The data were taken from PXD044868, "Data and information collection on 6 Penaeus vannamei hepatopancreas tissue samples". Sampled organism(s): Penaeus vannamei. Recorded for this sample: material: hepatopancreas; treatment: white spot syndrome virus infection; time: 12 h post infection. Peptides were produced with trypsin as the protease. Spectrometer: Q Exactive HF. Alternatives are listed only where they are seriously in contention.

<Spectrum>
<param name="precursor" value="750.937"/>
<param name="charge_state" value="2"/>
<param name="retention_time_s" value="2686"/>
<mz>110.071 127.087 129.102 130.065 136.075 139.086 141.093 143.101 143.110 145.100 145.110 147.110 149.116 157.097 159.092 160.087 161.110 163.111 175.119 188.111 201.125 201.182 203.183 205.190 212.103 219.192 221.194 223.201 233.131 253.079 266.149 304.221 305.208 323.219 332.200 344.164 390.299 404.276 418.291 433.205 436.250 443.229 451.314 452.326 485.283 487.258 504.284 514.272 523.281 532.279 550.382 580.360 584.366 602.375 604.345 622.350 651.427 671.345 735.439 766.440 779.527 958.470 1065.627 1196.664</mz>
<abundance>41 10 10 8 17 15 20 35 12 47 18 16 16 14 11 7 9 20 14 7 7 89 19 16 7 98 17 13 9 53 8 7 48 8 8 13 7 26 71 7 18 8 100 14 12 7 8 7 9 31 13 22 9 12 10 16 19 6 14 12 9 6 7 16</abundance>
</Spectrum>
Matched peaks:
159.092	imm W
436.250	b1
451.314	y1
523.281	b2
580.360	y2
604.345	b3-H2O
622.350	b3
735.439	b4
766.440	y3
1065.627	y6
Possible peptides:
1. [iTRAQ8plex]-MSVIWEK[iTRAQ8plex] (prob. 0.99)
PTMs: an iTRAQ 8-plex tag on the N-terminus and an iTRAQ 8-plex tag on K7
Chemical formula: C55[13C]14H113N15[15N]2O17S
Explained intensity: 17%
Bond coverage: 6 of 6
From protein: dihydropyrimidinase (C7M84_013298, A0A3R7M0S1)
Residues: 365-371